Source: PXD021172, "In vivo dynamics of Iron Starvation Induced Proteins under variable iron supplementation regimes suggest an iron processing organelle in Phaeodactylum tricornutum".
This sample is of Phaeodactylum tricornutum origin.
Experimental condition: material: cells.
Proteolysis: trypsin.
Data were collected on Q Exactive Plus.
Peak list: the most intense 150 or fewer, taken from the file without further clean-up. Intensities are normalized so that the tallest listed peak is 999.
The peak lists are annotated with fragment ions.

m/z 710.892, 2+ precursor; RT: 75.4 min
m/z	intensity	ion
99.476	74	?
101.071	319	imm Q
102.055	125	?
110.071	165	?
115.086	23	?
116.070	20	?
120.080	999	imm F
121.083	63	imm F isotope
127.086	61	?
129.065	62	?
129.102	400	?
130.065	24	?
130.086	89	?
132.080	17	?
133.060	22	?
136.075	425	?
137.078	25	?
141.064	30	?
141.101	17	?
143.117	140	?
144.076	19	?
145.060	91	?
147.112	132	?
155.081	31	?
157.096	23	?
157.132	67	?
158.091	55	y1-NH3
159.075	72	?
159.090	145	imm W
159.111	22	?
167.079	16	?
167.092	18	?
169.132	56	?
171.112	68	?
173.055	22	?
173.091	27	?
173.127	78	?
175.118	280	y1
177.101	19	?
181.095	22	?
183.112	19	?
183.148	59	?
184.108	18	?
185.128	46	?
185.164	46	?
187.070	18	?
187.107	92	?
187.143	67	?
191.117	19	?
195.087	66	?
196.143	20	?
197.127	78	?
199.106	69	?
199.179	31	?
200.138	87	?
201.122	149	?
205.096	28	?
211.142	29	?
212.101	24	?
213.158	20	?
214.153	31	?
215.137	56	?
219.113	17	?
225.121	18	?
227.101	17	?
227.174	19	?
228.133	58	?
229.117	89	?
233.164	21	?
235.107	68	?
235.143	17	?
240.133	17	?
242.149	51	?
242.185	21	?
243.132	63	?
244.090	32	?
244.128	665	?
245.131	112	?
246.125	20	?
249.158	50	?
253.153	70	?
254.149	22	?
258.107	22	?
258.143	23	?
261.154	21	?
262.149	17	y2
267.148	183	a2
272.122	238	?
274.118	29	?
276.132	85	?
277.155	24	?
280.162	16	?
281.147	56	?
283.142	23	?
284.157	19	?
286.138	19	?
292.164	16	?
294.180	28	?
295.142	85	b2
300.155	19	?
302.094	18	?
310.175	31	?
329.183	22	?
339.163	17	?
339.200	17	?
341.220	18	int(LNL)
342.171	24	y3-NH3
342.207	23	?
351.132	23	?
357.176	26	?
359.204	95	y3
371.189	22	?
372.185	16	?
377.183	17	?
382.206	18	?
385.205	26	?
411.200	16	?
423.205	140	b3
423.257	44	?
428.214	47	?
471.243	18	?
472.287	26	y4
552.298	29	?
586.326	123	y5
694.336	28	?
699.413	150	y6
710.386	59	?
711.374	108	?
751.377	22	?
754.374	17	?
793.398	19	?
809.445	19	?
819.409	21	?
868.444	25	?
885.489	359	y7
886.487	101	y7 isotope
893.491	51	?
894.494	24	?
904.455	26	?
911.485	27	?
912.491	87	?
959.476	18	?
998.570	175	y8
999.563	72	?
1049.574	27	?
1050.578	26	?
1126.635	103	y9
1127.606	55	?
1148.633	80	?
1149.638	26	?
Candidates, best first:
- FFQIWLNLPSR [almost certain, 99%]
Elemental formula: C70H101N17O15
Calculated monoisotopic mass: 1419.7663 Da
Share of listed intensity explained: 33%
Bond coverage: 9 of 10
Protein's organism: Phaeodactylum tricornutum
Measured neutral mass: 1419.769 Da
Stretches of unproven order: none